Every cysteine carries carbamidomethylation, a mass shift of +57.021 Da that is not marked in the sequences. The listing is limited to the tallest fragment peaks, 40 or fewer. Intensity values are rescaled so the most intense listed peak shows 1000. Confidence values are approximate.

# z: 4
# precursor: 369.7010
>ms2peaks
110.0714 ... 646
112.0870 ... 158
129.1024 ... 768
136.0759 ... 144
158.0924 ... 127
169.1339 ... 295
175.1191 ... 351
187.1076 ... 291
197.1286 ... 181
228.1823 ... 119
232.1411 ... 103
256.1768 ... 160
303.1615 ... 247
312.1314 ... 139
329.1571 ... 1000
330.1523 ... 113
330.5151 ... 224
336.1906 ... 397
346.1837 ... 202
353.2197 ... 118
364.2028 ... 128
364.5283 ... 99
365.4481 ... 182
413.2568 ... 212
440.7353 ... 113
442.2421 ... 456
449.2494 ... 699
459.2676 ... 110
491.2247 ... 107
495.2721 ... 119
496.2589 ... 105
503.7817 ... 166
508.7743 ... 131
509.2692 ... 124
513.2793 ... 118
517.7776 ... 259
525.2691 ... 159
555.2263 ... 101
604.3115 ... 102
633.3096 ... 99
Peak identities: 175.1191 [y1], 232.1411 [y2], 329.1571 [y3], 442.2421 [y4], 364.5283 [y9+++], 256.1768 [b2], 513.2793 [b4], 449.2494 [b7++], 517.7776 [b8++], 158.0924 [y1-NH3], 312.1314 [y3-NH3], 495.2721 [b4-H2O], 440.7353 [b7-NH3++], 508.7743 [b8-H2O++], 509.2692 [b8-NH3++], 228.1823 [a2], 365.4481 [p-NH3++++], 110.0714 [immonium H], 112.0870 [immonium R-NH3]
Proposed sequence: RVEQIRDHIN(-nh3)GR - 75%

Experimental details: The sample was taken from Homo sapiens. Sample details: material: integrin adhesion complexes from keratinocytes; time: 72 h culture; extract: DTBP-crosslinked integrin adhesion complex isolation, in-gel trypsin digestion. The protease used was trypsin. Instrument | Q Exactive HF.